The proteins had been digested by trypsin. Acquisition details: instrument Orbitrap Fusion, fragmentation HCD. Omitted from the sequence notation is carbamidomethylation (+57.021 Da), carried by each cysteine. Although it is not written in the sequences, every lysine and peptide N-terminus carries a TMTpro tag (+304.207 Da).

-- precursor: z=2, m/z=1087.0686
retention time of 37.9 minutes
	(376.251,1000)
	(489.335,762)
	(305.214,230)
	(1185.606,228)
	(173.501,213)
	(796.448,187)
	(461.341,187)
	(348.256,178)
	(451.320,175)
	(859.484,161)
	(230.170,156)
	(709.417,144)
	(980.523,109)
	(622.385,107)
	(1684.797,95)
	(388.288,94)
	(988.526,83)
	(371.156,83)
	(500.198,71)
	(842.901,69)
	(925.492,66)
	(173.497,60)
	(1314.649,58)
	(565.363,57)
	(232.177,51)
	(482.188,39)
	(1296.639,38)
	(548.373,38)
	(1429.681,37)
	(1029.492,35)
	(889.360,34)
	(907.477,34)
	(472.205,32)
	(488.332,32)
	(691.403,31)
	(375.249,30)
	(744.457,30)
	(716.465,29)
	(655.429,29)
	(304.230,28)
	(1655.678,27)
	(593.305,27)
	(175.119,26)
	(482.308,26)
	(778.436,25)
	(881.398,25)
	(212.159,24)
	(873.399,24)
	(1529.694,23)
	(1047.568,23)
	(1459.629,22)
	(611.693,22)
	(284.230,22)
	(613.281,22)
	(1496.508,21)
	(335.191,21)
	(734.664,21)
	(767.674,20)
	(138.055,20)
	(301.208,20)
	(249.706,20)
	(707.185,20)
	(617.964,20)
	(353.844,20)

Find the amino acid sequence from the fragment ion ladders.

Neutral mass 2172.123 Da (precursor m/z 1087.0686, 2+).

Start at 19.018 (water plus a proton) and follow the y series from the C-terminus:
y1 451.320: +432.302 = K(+304.21)
y2 565.363: +114.043 = N
y3 622.385: +57.022 = G
y4 709.417: +87.032 = S
y5 796.448: +87.031 = S
y6 925.492: +129.044 = E
y8 1185.606: +260.114 = a mass that would fit L/I + M(+15.99), or P + Y
y9 1314.649: +129.043 = E
y10 1429.681: +115.032 = D
y? 1684.797: +255.116 = an unread stretch
Step from the last y ion to MH+: 488.33 = a mass that would fit A + L/I, after taking off the terminal +304.21

b series, read from the N-terminus, starting from a proton (1.007):
b1 376.251: +375.244 = A with the terminal +304.21
b2 489.335: +113.084 = L/I
b? 744.457: +255.122 = an unread stretch
b? 859.484: +115.027 = D
b? 988.526: +129.042 = E

Putting the steps together: AL{255.122}DE{260.114}ESSGNK. This is not a full sequence. I and L are not distinguished.

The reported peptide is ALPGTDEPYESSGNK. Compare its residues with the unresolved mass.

255.122 = PGT (calculated 255.122)
260.114 = PY (calculated 260.116)
Its calculated mass is 2172.120 Da, and the precursor gives 2172.123.

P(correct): 99%
Ion assignments: 376.25 = b1, 489.34 = b2, 305.21 = cleaved tag, 1185.61 = y8, 796.45 = y5, 461.34 = a2, 348.26 = a1, 451.32 = y1, 859.48 = b6, 709.42 = y4, 622.39 = y3, 1684.80 = y13, 988.53 = b7, 371.16 = int. PGTD, 500.20 = int. PGTDE, 842.90 = y13^2, 925.49 = y6, 1314.65 = y9, 565.36 = y2, 1296.64 = y9-18, 1429.68 = y10, 907.48 = y6-18, 691.40 = y4-18, 744.46 = b5, 716.47 = a5, 593.31 = y8^2, 778.44 = y5-18